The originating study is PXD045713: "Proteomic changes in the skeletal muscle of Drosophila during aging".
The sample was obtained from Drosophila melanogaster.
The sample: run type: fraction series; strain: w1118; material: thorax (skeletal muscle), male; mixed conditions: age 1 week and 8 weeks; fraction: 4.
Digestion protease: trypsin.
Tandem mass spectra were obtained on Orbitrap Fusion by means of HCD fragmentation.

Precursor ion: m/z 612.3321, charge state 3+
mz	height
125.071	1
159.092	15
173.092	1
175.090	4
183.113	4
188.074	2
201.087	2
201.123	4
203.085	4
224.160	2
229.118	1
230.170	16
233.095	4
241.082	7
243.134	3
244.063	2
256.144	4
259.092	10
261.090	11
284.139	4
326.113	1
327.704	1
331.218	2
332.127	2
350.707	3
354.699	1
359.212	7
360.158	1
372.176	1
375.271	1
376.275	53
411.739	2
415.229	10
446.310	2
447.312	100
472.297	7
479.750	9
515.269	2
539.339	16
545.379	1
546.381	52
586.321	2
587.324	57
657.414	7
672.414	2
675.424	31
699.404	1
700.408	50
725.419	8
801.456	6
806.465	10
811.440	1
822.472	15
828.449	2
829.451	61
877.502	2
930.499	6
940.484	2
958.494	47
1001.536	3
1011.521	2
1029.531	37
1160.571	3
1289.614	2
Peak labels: {"y1+": 376.275, "y2+": 447.312, "y2++": 224.160, "y3+": 546.381, "y4+": 675.424, "y5+": 806.465, "y6+": 877.502, "b1+": 359.212, "b2+": 472.297, "b3+": 587.324, "b4+": 700.408, "b5+": 829.451, "b6+": 958.494, "b7+": 1029.531, "b8+": 1160.571, "b9+": 1289.614, "y4-H2O+": 657.414, "b5-H2O+": 811.440, "b6-H2O+": 940.484, "b7-H2O+": 1011.521, "a1+": 331.218, "a4+": 672.414, "a5+": 801.456, "a6+": 930.499, "a7+": 1001.536, "internal EA-CO": 173.092, "internal AM-CO": 175.090, "internal EA": 201.087, "internal LD-CO": 201.123, "internal AM": 203.085, "internal LD": 229.118, "internal ME-CO": 233.095, "internal EE-H2O": 241.082, "internal LE": 243.134, "internal EE": 259.092, "internal ME": 261.090, "internal EAM": 332.127, "internal MEV": 360.158, "internal LEE": 372.176, "intact tag": 230.170}
Ranked matches:
- [TMT6plex]-ELDLEEAMEVAK[TMT6plex], probability 0.99
Mods: a TMT 6/10/11-plex tag on the N-terminus and a TMT 6/10/11-plex tag on K12 | Molecular formula: C74[13C]8H137N15[15N]2O27S | Calculated monoisotopic mass: 1833.9800 Da | Precursor error: -3.0 ppm | Matched intensity: 85% | Cleavages seen: 11 of 11 | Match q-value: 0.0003 | Source protein: Short stop, isoform H (shot, A1Z9J3) | Position in protein: 6653-6664 | Precursor neutral mass: 1833.974 Da | Stretches of unproven order: none